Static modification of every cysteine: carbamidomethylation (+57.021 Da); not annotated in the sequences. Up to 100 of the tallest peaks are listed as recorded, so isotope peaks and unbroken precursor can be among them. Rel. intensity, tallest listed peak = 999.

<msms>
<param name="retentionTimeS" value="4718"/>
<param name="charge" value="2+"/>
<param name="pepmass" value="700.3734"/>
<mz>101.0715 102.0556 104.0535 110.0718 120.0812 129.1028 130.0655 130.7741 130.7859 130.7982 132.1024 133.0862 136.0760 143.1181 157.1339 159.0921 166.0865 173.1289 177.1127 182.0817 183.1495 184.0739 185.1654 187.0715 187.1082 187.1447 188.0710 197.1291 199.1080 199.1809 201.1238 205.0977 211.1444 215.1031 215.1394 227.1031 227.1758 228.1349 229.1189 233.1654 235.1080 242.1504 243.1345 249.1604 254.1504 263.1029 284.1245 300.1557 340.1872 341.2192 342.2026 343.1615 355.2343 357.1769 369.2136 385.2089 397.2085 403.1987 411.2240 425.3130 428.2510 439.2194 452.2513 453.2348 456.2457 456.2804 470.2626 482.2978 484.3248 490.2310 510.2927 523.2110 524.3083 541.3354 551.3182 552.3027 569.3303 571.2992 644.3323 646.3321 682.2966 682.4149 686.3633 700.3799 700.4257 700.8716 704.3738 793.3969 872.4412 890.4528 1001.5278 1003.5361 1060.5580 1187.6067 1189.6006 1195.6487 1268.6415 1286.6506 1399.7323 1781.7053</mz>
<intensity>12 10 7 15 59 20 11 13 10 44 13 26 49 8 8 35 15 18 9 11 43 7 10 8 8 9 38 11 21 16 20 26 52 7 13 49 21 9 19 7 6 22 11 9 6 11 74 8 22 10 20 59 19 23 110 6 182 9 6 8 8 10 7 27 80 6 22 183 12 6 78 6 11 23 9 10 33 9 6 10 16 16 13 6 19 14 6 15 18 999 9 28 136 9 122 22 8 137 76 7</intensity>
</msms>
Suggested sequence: LPEGIPFRSPTW
P(correct): 99%
Theoretical neutral mass: 1398.7296 Da
Precursor error: +1.9 ppm
Intensity explained: 70%
Backbone bonds with an ion: 10 of 11
Protein match: General transcription factor II-I (GTF2I, P78347)
Taxon: Homo sapiens
Measured neutral mass: 1398.732 Da
Order taken from the database: P10-T11
What each peak is: 205.0977 -> y1, 403.1987 -> y3, 490.2310 -> y4, 646.3321 -> y5, 793.3969 -> y6, 890.4528 -> y7, 1003.5361 -> y8, 1060.5580 -> y9, 1189.6006 -> y10, 1286.6506 -> y11, 211.1444 -> b2, 340.1872 -> b3, 397.2085 -> b4, 510.2927 -> b5, 1195.6487 -> b11, 872.4412 -> y7-H2O, 1268.6415 -> y11-H2O, 183.1495 -> a2, 369.2136 -> a4, 482.2978 -> a5, 1399.7323 -> precursor, 187.0715 -> EG internal, 199.1080 -> PT internal, 227.1031 -> PE internal, 284.1245 -> PEG internal, 300.1557 -> EGI internal, 686.3633 -> PFRSPT internal, 102.0556 -> imm(E), 120.0812 -> imm(F), 159.0921 -> imm(W)

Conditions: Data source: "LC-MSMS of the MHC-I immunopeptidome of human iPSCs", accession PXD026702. Source organism: Homo sapiens. The study profiles MHC class I-presented peptides of human induced pluripotent stem cells to find pluripotency-associated peptides that could serve as shared tumor-specific antigens. Three iPSC lines were analysed either untreated or after interferon gamma treatment to raise MHC-I levels, each in two technical injections. Recorded for this sample: strain: Fibro-iPSC; material: cells; treatment: interferon gamma; dose: 40 ng/mL; time: 72 hours; extract: MHC class I immunoprecipitation (W6/32). No enzymatic digestion preceded the measurement of these peptides. The measurements were made on Q Exactive HF.